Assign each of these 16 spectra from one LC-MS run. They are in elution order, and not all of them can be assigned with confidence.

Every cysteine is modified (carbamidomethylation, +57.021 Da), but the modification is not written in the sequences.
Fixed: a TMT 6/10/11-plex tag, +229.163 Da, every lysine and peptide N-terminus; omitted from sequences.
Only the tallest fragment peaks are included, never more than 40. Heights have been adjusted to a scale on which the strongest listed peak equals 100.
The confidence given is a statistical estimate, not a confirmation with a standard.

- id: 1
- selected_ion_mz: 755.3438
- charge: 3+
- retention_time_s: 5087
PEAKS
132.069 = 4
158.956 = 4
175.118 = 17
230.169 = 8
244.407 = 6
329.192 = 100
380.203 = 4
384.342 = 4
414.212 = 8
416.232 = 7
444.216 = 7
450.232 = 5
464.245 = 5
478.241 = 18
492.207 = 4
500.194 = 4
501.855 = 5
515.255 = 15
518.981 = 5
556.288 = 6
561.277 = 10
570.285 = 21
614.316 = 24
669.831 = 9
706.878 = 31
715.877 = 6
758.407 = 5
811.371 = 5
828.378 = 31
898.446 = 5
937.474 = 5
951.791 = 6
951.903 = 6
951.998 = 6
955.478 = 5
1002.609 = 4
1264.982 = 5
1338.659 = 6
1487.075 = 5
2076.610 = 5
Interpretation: unassigned

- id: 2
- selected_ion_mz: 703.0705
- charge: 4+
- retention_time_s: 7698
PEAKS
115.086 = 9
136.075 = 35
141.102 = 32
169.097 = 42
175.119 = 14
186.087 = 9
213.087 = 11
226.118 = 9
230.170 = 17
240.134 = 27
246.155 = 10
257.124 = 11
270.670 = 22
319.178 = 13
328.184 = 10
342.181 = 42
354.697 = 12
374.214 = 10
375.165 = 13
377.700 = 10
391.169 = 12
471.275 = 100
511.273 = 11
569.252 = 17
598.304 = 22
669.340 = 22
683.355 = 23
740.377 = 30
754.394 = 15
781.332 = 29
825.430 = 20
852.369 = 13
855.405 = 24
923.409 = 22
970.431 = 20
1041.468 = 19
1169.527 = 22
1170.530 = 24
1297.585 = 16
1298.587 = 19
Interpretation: TGT[+79.9663]PDAAPAAGGYAGAGAADDAASHQAR isolated at M+2
Confidence in the match: 0.85
Next best: T[+79.9663]GTPDAAPAAGGYAGAGAADDAASHQAR isolated at M+2 0.10
Too few site-determining ions to place the modification firmly.
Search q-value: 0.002
Source protein: C2HC/C3H-type domain-containing protein (CHLRE_04g217952v5, A0A2K3DTK5)
Protein positions: 30-57
Order taken from the database: T1-T3, P4-D5, P8-A14, G15-A16, G17-A18
Peaks accounted for (best match): imm(Y) (136.075); internal-AP-CO (141.102); internal-AP (169.097); y1 (175.119); internal-AGG (186.087); internal-PD (213.087); tag ion (230.170); internal-AAP (240.134); y2 (246.155); internal-AAGG (257.124); y3 (374.214); b3-H3PO4 (471.275); y4 (511.273); b3 (569.252); y5 (598.304); y6 (669.340); b5-H3PO4 (683.355); y7 (740.377); b6-H3PO4 (754.394); b5 (781.332); b7-H3PO4 (825.430); b6 (852.369); y8 (855.405); b7 (923.409); y9 (970.431); y10 (1041.468); y12 (1169.527); y12 isotope (1170.530); y14 (1297.585); y14 isotope (1298.587)

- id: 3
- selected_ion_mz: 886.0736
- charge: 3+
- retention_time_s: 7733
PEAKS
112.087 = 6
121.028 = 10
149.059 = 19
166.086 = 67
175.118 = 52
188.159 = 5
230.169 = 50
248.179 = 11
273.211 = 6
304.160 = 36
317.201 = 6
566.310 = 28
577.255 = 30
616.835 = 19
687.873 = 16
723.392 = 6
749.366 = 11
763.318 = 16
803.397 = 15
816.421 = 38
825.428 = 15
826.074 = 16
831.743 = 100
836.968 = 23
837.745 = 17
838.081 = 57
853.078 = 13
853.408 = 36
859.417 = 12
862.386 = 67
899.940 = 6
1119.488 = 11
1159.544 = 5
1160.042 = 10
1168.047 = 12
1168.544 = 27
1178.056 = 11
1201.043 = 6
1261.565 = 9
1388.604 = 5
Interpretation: SGM[+15.9949]Y[+79.9663]EKGSAAAADVGEGSEER isolated at M+1
Confidence in the match: 0.60
Next best: SGM[+15.9949]YEKGS[+79.9663]AAAADVGEGSEER isolated at M+1 0.30; another sequence or form 0.10
Too few site-determining ions to place the modification firmly.
Peaks accounted for (best match): imm(R-NH3) (112.087); y1 (175.118); tag ion (230.169); y2 (304.160); b1 (317.201); y5 (577.255); y7 (763.318); precursor-H3PO4+++ (853.078); precursor-H3PO4+++ isotope (853.408); y8 (862.386); y11 (1119.488); y13 (1261.565)

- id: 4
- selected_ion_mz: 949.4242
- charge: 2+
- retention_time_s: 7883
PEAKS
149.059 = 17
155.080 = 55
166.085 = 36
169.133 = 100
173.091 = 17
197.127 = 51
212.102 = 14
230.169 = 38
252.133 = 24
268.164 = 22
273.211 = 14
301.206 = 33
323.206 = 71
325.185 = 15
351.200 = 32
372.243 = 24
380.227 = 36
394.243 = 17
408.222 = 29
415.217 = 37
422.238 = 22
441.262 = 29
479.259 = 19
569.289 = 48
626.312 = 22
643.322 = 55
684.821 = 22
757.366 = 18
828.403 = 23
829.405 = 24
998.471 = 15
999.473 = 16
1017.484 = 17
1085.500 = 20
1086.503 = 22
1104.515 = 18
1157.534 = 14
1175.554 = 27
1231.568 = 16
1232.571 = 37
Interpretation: AAS[+79.9663]SDGGASTSAGPGPVAE
Confidence in the match: 0.75
Next best: AASS[+79.9663]DGGASTSAGPGPVAE 0.25
Too few site-determining ions to place the modification firmly.
Source protein: Protein kinase domain-containing protein (CHLRE_10g434500v5, A0A2K3DA31)
Protein positions: 919-937
Peaks accounted for (best match): internal-GPG (212.102); tag ion (230.169); internal-PGP (252.133); internal-PVA (268.164); a1 (273.211); b1 (301.206); internal-GPVA (325.185); internal-PGPV (351.200); b2 (372.243); y4 (415.217); internal-PGPVA (422.238); b3-H3PO4 (441.262); y6 (569.289); y7 (626.312); b5-H3PO4 (643.322); b7-H3PO4 (757.366); b8-H3PO4 (828.403); b8-H3PO4 isotope (829.405); y14 (1157.534); b13-H3PO4 (1231.568)

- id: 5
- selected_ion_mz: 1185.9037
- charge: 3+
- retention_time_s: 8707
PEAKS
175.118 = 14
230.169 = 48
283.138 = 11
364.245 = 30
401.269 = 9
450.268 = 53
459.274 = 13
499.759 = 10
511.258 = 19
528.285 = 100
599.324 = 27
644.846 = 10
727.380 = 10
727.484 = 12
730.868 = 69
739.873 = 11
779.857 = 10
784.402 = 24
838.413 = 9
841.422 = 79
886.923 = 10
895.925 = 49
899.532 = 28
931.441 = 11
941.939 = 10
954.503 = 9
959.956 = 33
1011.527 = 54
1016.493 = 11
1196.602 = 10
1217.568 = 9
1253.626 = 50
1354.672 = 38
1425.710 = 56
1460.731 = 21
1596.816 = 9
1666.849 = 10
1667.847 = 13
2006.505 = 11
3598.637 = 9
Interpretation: AKSGDGGT[+79.9663]SSGN[+0.9840]GTGDAGLATGGQGLGGGAAPGQAR isolated at M+1
Confidence in the match: 0.90
Source protein: PLAT domain-containing protein (CHLRE_03g166800v5, A0A2K3DWS6)
Protein positions: 667-702
Order taken from the database: A1-D5, G6-N12, G13-D16, A17-L19, G23-Q24, G29-A30, P32-A35
Peaks accounted for: y1 (175.118); tag ion (230.169); internal-PGQ (283.138); b3-H2O++ (364.245); b5-H2O++ (450.268); b5++ (459.274); y5-NH3 (511.258); y5 (528.285); y6 (599.324); b10-H3PO4++ (644.846); y8 (727.380); b3-H2O (727.484); b12-H3PO4++ (730.868); b12++ (779.857); y9 (784.402); b15-H3PO4++ (838.413); y10 (841.422); b16-H3PO4++ (895.925); b5-H2O (899.532); b17-H3PO4++ (931.441); y11 (954.503); b18-H3PO4++ (959.956); y12 (1011.527); b19-H3PO4++ (1016.493); y14 (1196.602); y15 (1253.626); y16 (1354.672); y17 (1425.710); b12-H3PO4 (1460.731); y20 (1666.849); y20 isotope (1667.847)

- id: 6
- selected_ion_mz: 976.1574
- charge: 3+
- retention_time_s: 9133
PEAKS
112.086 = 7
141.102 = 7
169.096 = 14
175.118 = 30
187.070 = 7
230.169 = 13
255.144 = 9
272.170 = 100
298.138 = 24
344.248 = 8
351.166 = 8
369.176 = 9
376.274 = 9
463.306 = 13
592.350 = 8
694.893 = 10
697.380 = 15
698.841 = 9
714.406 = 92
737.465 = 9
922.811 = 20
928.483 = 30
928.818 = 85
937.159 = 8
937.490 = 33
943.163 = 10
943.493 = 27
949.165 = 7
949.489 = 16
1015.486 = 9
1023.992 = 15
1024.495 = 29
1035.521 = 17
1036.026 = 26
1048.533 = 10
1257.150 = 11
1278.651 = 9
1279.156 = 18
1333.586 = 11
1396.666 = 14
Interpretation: RVGGDGPGGGGGGADRGPAGPDVLLTT[+79.9663]PR isolated at M+1
Confidence in the match: 0.55
Next best: another sequence or form 0.45
Peaks accounted for: imm(R-NH3) (112.086); y1 (175.118); tag ion (230.169); y2-NH3 (255.144); y2 (272.170); internal-GPDV (369.176); b5-NH3 (697.380); b15++ (698.841); b5 (714.406); precursor-H3PO4+++ (943.163); precursor-H3PO4+++ isotope (943.493); b22-NH3++ (1015.486); b22++ (1023.992); b22++ isotope (1024.495); b27-H3PO4++ (1278.651); b27-H3PO4++ isotope (1279.156); b15 (1396.666)

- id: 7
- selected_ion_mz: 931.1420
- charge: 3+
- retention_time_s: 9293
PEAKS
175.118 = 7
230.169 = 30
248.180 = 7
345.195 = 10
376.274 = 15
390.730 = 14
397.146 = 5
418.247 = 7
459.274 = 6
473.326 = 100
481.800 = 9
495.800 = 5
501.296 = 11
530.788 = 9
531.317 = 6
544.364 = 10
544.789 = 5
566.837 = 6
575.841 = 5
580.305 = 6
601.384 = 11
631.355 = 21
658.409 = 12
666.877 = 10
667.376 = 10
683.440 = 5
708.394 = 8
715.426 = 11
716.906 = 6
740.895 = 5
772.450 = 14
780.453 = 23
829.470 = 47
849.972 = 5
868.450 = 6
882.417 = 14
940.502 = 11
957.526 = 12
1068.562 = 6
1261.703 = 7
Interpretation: DRPIS[+79.9663]PLAAEAM[+15.9949]QQQGGGGGAPK isolated at M+1
Confidence in the match: 0.99
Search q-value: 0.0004
Source protein: Protein kinase domain-containing protein (CHLRE_17g700133v5, A0A2K3CNV4)
Protein positions: 680-702
Order taken from the database: P3-L7, A9-Q14
Peaks accounted for: tag ion (230.169); b1 (345.195); y1 (376.274); b5-H3PO4++ (390.730); y2 (473.326); b7-H3PO4++ (495.800); b2 (501.296); b8-H3PO4++ (531.317); y3 (544.364); b7++ (544.789); b9-H3PO4++ (566.837); b8++ (580.305); y4 (601.384); b10-H3PO4++ (631.355); y5 (658.409); b11-H3PO4++ (666.877); b11-H3PO4++ isotope (667.376); y6 (715.426); y7 (772.450); b5-H3PO4 (780.453); y8 (829.470); b14-H3PO4++ (868.450); y9-NH3 (940.502); y9 (957.526); y10-NH3 (1068.562); b10-H3PO4 (1261.703)

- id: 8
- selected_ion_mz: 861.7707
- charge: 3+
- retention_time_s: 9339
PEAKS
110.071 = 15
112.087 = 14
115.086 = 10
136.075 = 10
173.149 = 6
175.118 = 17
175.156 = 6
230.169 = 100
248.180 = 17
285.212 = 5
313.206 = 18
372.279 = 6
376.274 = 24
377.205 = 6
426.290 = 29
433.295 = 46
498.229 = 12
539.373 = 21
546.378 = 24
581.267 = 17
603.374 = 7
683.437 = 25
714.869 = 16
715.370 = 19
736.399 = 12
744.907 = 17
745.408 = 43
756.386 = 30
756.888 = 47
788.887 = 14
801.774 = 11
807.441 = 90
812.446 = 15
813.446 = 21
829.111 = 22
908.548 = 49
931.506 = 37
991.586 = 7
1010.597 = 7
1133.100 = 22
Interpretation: M[+15.9949]LIYGGDERPDT[+79.9663]PQHIGK isolated at M+2
Confidence in the match: 0.95
Source protein: Uncharacterized protein (CHLRE_08g367550v5, A0A2K3DGZ5)
Protein positions: 27-44
Order taken from the database: Y4-T12, P13-Q14
Peaks accounted for: imm(H) (110.071); imm(R-NH3) (112.087); imm(Y) (136.075); tag ion (230.169); y1 (376.274); b1 (377.205); b2-CH4SO (426.290); y2 (433.295); internal-DERP (498.229); b3-CH4SO (539.373); y3 (546.378); b3 (603.374); y4 (683.437); y11-H3PO4++ (744.907); y11-H3PO4++ isotope (745.408); y6 (908.548); b7-CH4SO (931.506); y7-H3PO4 (991.586)

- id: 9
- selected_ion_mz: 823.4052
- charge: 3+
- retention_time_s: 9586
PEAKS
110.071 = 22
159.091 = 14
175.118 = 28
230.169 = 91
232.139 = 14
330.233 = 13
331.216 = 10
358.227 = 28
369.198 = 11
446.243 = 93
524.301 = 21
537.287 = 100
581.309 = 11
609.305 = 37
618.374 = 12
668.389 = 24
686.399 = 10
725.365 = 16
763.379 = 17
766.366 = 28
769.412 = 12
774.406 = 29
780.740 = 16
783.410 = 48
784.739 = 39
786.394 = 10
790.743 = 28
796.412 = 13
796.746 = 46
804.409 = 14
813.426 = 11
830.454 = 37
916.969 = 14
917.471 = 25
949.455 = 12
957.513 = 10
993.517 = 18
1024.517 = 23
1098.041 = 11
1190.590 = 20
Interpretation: TDYPGWMGAKPST[+79.9663]PAHGR isolated at M+1
Confidence in the match: 0.90
Next best: TDYPGWMGAKPS[+79.9663]TPAHGR isolated at M+1 0.10
Too few site-determining ions to place the modification firmly.
Source protein: Uncharacterized protein (CHLRE_06g278194v5, A8J907)
Protein positions: 142-159
Order taken from the database: P4-G5, M7-K10, P11-T13, P14-A15
Peaks accounted for (best match): imm(H) (110.071); imm(W) (159.091); y1 (175.118); tag ion (230.169); y2 (232.139); b1 (331.216); y3 (369.198); b2 (446.243); y5 (537.287); a3 (581.309); b3 (609.305); b5 (763.379); b10-H2O++ (774.406); b10++ (783.410); y8-H3PO4 (804.409); b13-H3PO4++ (916.969); b13-H3PO4++ isotope (917.471); b6 (949.455)

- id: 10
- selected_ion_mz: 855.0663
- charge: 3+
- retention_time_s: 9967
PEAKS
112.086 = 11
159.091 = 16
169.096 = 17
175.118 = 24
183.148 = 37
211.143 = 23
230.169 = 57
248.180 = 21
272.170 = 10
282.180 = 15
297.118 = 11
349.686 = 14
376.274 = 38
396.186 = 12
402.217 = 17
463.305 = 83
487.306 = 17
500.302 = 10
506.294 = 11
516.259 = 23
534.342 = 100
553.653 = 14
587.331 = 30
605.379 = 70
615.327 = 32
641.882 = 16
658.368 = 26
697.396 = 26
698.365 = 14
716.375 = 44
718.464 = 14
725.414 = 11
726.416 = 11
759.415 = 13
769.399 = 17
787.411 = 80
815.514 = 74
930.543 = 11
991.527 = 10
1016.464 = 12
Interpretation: GDNVTACS[+79.9663]GSGTSEDPLAASK isolated at M+1
Confidence in the match: 0.45
Next best: GDNVTACSGS[+79.9663]GTSEDPLAASK isolated at M+1 0.25; GDNVTACSGSGTS[+79.9663]EDPLAASK isolated at M+1 0.15; GDNVTACSGSGT[+79.9663]SEDPLAASK isolated at M+1 0.15
Too few site-determining ions to place the modification firmly.
Source protein: NACHT domain-containing protein (CHLRE_17g723450v5, A0A2K3CQG1)
Protein positions: 101-121
Peaks accounted for (best match): internal-PL-CO (183.148); internal-PL (211.143); tag ion (230.169); internal-PLA (282.180); y1 (376.274); b2 (402.217); y2 (463.305); b3 (516.259); y3 (534.342); a4 (587.331); y4 (605.379); b4 (615.327); b5-H2O (698.365); b5 (716.375); y5 (718.464); a6 (759.415); b6-H2O (769.399); b6 (787.411); y6 (815.514); y7 (930.543); b8-H3PO4 (1016.464)

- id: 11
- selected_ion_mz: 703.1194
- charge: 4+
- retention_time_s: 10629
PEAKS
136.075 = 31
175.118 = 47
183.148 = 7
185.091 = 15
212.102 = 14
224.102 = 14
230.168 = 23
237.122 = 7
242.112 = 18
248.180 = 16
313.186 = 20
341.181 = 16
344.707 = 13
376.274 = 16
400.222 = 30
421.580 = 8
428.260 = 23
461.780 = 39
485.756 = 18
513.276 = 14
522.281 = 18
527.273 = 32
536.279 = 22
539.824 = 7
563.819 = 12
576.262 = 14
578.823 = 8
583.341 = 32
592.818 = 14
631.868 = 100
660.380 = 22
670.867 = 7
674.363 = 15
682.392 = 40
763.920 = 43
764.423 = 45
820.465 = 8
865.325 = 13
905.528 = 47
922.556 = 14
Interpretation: RGWS[+79.9663]TGNTLYTPSGVPIQRPGVR isolated at M+1
Confidence in the match: 0.55
Next best: RGWST[+79.9663]GNTLYTPSGVPIQRPGVR isolated at M+1 0.40
Too few site-determining ions to place the modification firmly.
Source protein: Pyruvate kinase (CHLRE_05g234700v5, A0A2K3DST4)
Protein positions: 676-698
Peaks accounted for (best match): imm(Y) (136.075); y1 (175.118); internal-PS (185.091); internal-PSG-H2O (224.102); tag ion (230.168); internal-PSG (242.112); internal-PSGV (341.181); b5-H3PO4++ (400.222); y12+++ (421.580); y4 (428.260); y8++ (461.780); b7-H3PO4++ (485.756); b8-H3PO4++ (536.279); y10++ (539.824); b8-H2O++ (576.262); y11++ (583.341); b9-H3PO4++ (592.818); y12++ (631.868); y13++ (682.392); y14++ (763.920); y14++ isotope (764.423); y15++ (820.465); y8-NH3 (905.528); y8 (922.556)

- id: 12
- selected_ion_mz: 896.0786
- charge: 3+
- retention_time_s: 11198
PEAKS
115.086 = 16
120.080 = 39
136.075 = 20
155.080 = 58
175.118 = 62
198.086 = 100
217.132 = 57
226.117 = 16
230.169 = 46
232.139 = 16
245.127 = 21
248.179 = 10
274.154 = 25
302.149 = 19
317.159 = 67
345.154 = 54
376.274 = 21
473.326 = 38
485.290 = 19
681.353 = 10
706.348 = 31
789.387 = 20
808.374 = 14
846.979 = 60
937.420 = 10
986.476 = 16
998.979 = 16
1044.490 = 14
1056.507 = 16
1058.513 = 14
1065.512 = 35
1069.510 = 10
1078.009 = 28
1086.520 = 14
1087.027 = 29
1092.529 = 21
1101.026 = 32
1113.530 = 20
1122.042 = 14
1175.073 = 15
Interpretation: SVS[+79.9663]PQEQ[+0.9840]DATAAADGVAAM[+15.9949]TGAVGR
Confidence in the match: 0.50
Next best: SVS[+79.9663]PQEQDATAAADGVAAM[+15.9949]TGAVGR isolated at M+1 0.10; another sequence or form 0.40
The 1 Da shift has two readings: isotope or deamidation.
Peaks accounted for (best match): y1 (175.118); tag ion (230.169); y2 (232.139); b3-H3PO4 (485.290); b5 (808.374); b6 (937.420)

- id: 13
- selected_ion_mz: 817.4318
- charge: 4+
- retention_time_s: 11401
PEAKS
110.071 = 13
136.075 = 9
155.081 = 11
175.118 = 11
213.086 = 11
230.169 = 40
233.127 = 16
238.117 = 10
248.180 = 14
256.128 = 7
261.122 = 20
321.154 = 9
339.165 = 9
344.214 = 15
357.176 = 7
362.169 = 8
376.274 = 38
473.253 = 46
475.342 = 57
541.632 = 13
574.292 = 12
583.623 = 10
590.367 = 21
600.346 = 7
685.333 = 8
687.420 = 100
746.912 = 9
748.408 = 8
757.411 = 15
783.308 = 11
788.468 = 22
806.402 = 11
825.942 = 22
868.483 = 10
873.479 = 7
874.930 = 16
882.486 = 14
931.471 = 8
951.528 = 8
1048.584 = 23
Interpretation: SSS[+79.9663]PDVSLGKDHIPGTTPYTPDVK isolated at M+1
Confidence in the match: 0.65
Next best: SS[+79.9663]SPDVSLGKDHIPGTTPYTPDVK isolated at M+1 0.20; S[+79.9663]SSPDVSLGKDHIPGTTPYTPDVK isolated at M+1 0.10
Too few site-determining ions to place the modification firmly.
Source protein: Serine/threonine-protein phosphatase (CHLRE_01g050850v5, A0A2K3E839)
Protein positions: 440-463
Peaks accounted for (best match): imm(H) (110.071); imm(Y) (136.075); internal-PG (155.081); internal-PD (213.086); tag ion (230.169); internal-PY-CO (233.127); internal-PGT-H2O (238.117); internal-PGT (256.128); internal-PY (261.122); y4++ (344.214); internal-PGTT (357.176); internal-TPY (362.169); y1 (376.274); b3-H3PO4 (473.253); y2 (475.342); b12+++ (583.623); y3 (590.367); b5-H3PO4 (685.333); y4 (687.420); b11-H3PO4++ (757.411); b5 (783.308); y5 (788.468); b11++ (806.402); b12-H3PO4++ (825.942); b12++ (874.930); b13-H3PO4++ (882.486); b13++ (931.471); y6 (951.528); y7 (1048.584)

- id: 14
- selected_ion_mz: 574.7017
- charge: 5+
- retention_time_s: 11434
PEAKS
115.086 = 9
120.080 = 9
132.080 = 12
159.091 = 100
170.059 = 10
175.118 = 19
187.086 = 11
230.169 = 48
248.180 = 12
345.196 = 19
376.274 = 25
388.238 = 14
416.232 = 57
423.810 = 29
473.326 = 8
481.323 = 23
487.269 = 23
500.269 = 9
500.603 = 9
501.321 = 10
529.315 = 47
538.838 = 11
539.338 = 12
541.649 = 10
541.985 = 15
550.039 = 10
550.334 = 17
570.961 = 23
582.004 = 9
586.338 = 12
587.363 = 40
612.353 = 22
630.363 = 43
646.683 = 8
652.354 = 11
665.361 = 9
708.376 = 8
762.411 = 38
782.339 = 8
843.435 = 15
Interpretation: DALTWNDERPST[+79.9663]PDDIKK isolated at M+1
Confidence in the match: 0.75
Next best: DALTWNDERPS[+79.9663]TPDDIKK isolated at M+1 0.25
Too few site-determining ions to place the modification firmly.
Source protein: EFHB C-terminal EF-hand domain-containing protein (CHLRE_18g749947v5, A0A2K3CNK8)
Protein positions: 21-38
Peaks accounted for (best match): imm(W) (159.091); tag ion (230.169); b1 (345.196); y1 (376.274); a2 (388.238); b2 (416.232); y3++ (423.810); y4++ (481.323); a3 (501.321); b3 (529.315); y5++ (538.838); y5++ isotope (539.338); y6++ (587.363); b4-H2O (612.353); b4 (630.363)

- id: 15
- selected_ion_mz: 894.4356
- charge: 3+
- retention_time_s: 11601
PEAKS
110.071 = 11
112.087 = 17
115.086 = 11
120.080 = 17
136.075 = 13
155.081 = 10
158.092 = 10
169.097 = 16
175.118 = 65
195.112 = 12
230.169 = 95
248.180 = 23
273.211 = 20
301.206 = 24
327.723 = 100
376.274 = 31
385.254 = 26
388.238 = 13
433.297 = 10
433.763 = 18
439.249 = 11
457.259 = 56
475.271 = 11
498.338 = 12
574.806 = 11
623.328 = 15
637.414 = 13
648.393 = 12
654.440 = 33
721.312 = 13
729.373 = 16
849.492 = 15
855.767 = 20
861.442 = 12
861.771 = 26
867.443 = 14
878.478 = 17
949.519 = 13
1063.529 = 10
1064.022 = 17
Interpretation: ASS[+79.9663]PGGASALDEFGEEPDIRPLR isolated at M+1
Confidence in the match: 0.75
Next best: ASSPGGAS[+79.9663]ALDEFGEEPDIRPLR isolated at M+1 0.10
Too few site-determining ions to place the modification firmly.
Source protein: Cilia- and flagella-associated protein 69 ARM repeats domain-containing protein (CHLRE_03g168200v5, A0A2K3DWV9)
Protein positions: 446-468
Peaks accounted for (best match): imm(R-NH3) (112.087); imm(F) (120.080); internal-PG (155.081); y1-NH3 (158.092); y1 (175.118); tag ion (230.169); a1 (273.211); b1 (301.206); y5++ (327.723); y3 (385.254); b2 (388.238); y7++ (433.763); b3-H3PO4 (457.259); y5-NH3 (637.414); y5 (654.440); y12++ (729.373); y7-NH3 (849.492); precursor-H3PO4+++ (861.442); precursor-H3PO4+++ isotope (861.771); y20++ (1063.529); y20++ isotope (1064.022)

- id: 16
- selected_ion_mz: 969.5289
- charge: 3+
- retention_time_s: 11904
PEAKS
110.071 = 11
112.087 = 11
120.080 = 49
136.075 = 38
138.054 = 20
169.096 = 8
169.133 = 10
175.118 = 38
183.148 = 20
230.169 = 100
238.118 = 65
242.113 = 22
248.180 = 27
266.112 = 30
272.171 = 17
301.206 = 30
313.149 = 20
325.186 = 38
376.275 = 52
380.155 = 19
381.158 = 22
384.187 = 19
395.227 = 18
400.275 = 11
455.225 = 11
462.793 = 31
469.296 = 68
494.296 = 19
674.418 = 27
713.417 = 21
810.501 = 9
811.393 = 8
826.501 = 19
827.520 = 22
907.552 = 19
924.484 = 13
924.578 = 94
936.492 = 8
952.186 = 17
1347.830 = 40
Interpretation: AVS[+79.9663]PFIFSDEGVPINVPPPTRK isolated at M+1
Confidence in the match: 0.90
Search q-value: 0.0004
Source protein: Uncharacterized protein (CHLRE_15g639100v5, A0A2K3CWR1)
Protein positions: 631-652
Order taken from the database: S3-F5, F7-V12, P13-V16, P18-R21
Peaks accounted for: imm(R-NH3) (112.087); imm(F) (120.080); tag ion (230.169); b1 (301.206); internal-PIN (325.186); y1 (376.275); b2 (400.275); y6++ (462.793); b3-H3PO4 (469.296); y10++ (674.418); b5-H3PO4 (713.417); y5-NH3 (810.501); b5 (811.393); b6-H3PO4 (826.501); y5 (827.520); y6-NH3 (907.552); b6 (924.484); y6 (924.578); y10 (1347.830)

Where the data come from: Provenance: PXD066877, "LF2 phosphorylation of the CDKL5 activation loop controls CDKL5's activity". Derived from Chlamydomonas reinhardtii. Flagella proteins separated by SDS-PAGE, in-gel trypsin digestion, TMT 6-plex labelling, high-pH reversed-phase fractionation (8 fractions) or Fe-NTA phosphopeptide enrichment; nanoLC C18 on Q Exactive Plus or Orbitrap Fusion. Sample details: method: TMT 6-plex, Q Exactive Plus. Protease: trypsin. Peptide fragmentation: HCD.